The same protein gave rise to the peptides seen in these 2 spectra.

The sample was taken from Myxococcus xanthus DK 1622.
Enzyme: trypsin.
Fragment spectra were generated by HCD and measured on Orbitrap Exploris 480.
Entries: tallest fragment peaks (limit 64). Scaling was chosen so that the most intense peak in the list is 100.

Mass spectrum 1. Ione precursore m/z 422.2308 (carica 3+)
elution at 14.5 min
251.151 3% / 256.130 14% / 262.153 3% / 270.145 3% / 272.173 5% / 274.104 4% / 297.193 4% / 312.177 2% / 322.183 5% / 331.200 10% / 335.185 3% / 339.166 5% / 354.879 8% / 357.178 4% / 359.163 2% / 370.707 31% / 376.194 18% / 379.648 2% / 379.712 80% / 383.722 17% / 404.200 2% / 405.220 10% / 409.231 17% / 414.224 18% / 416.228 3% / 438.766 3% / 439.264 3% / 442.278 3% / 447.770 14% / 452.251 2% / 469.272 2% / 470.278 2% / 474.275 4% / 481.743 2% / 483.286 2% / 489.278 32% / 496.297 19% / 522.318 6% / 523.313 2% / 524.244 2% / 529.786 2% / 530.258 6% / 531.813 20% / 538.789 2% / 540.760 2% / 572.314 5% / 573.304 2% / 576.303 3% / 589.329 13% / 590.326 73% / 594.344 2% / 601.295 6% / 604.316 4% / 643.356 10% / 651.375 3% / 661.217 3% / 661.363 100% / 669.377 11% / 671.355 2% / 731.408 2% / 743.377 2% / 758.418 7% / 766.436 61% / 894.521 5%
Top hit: SDAPKPFLHRP
Certainty: near certain
Fragment matches: y2 = 272.17; y3 = 409.23; y4 = 522.32; y5 = 669.38; y6 = 766.44; y6++ = 383.72; y7 = 894.52; y7++ = 447.77; y8++ = 496.30; y8+++ = 331.20; y9++ = 531.81; y9+++ = 354.88; y10++ = 589.33; b3 = 274.10; b7 = 743.38; precursor-H2O+++ = 416.23; APK internal = 297.19; PKPF internal = 470.28; PFLHR internal = 651.38

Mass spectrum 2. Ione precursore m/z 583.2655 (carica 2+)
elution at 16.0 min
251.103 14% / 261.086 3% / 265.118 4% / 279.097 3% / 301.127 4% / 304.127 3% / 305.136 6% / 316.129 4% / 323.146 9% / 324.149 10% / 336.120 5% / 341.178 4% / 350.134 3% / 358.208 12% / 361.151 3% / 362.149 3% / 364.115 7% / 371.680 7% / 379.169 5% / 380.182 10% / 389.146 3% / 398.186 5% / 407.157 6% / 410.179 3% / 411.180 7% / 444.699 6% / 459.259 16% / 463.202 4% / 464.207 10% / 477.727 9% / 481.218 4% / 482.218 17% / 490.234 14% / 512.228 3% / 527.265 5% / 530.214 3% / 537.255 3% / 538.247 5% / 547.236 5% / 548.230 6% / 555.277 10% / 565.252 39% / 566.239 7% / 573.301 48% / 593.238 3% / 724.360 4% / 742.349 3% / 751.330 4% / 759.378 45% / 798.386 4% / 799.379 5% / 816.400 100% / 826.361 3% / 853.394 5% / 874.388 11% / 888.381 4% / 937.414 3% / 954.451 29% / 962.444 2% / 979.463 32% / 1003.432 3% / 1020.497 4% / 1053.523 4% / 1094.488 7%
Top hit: ADYGWNTNPK
Certainty: near certain
Fragment matches: y3 = 358.21; y4 = 459.26; y5 = 573.30; y6 = 759.38; y7 = 816.40; y8 = 979.46; y8++ = 490.23; y9 = 1094.49; b3 = 350.13; b4 = 407.16; b5 = 593.24; y3-NH3 = 341.18; y6-NH3 = 742.35; y6-NH3++ = 371.68; y7-H2O = 798.39; y7-NH3 = 799.38; y8-NH3 = 962.44; b4-H2O = 389.15; DY-CO internal = 251.10; DY internal = 279.10; WN internal = 301.13; DYG internal = 336.12

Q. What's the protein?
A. Uncharacterized protein (MXAN_0810, Q1DE50).

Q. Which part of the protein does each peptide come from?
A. SDAPKPFLHRP (2-12), ADYGWNTNPK (47-56).

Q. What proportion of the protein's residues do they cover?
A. Covered residues: 21/97 (22%).